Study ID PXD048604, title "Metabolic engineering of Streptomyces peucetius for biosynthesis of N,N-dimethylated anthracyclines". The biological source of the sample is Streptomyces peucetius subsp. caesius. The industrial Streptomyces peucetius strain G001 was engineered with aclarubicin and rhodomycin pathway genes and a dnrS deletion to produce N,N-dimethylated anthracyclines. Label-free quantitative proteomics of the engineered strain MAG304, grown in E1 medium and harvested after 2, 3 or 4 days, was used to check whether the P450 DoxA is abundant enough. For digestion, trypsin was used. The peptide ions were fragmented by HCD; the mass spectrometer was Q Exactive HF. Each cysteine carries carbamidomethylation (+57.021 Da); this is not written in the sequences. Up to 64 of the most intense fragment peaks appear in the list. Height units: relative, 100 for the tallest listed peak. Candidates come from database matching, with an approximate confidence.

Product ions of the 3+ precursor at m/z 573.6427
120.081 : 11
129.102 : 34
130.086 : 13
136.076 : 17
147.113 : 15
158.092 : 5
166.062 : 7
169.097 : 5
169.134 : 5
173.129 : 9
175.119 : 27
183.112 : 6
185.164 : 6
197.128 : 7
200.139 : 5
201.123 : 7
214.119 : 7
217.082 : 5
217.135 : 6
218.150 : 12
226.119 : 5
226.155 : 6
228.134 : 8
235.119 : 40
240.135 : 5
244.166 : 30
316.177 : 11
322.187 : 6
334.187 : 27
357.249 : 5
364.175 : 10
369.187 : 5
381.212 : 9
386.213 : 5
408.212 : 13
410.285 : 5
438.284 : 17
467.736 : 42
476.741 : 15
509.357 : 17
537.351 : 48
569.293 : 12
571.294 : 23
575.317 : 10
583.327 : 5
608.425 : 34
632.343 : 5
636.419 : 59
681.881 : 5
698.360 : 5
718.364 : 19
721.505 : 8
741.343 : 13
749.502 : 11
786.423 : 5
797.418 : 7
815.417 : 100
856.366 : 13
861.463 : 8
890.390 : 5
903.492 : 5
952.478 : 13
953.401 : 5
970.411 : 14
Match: RPALVVLNDGDTSYAK
Confidence: 99%
Calculated monoisotopic mass: 1717.8999 Da | Error: +3.7 ppm | Matched intensity: 39% | Bonds covered: 10 of 15 | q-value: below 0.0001 | Precursor neutral mass: 1717.906 Da
Fragment ions: 129.10 (y1-H2O) | 130.09 (y1-NH3) | 136.08 (imm Y) | 147.11 (y1) | 200.14 (y2-H2O) | 201.12 (y2-NH3) | 218.15 (y2) | 381.21 (y3) | 410.29 (a4) | 438.28 (b4) | 509.36 (a5) | 537.35 (b5) | 569.29 (y5) | 608.43 (a6) | 636.42 (b6) | 721.51 (a7) | 741.34 (y7) | 749.50 (b7) | 856.37 (y8) | 970.41 (y9)